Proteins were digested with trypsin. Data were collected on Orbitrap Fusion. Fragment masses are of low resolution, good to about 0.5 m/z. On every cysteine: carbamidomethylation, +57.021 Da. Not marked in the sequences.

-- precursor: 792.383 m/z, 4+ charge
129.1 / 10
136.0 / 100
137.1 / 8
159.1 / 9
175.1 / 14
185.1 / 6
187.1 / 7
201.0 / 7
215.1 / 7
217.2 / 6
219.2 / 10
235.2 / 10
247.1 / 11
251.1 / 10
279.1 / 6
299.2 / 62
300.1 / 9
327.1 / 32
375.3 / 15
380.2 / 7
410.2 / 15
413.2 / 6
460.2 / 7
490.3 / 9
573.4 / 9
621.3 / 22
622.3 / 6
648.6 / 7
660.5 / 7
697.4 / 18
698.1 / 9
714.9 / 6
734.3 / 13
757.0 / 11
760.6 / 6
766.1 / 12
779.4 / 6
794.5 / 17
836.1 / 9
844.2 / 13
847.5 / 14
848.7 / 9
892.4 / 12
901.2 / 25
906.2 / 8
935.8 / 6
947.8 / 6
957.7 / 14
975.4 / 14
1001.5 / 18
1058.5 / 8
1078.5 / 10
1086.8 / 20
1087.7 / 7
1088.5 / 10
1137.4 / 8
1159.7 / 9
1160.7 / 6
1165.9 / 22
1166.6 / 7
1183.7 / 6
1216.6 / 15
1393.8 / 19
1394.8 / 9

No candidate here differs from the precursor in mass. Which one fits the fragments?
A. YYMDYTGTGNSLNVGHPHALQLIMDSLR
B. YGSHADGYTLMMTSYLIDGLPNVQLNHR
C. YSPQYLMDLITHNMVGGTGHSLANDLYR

Best fit: A
Matched ions (b and y): 28 for A, 4 for B and 7 for C.

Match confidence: secure, 99%
Identified fragments: 175.1 y1, 375.3 y3, 490.3 y4, 621.3 y5, 734.3 y6, 847.5 y7, 975.4 y8, 1159.7 y10, 1393.8 y12, 697.4 y12(2+), 766.1 y13(2+), 794.5 y14(2+), 844.2 y15(2+), 901.2 y16(2+), 957.7 y17(2+), 1001.5 y18(2+), 1086.8 y20(2+), 1137.4 y21(2+), 1165.9 y22(2+), 947.8 y26(3+), 327.1 b2, 1166.6 b10, 935.8 b17(2+), 299.2 a2, 136.0 imm(Y), 622.3 y5 M+1, 1394.8 y12 M+1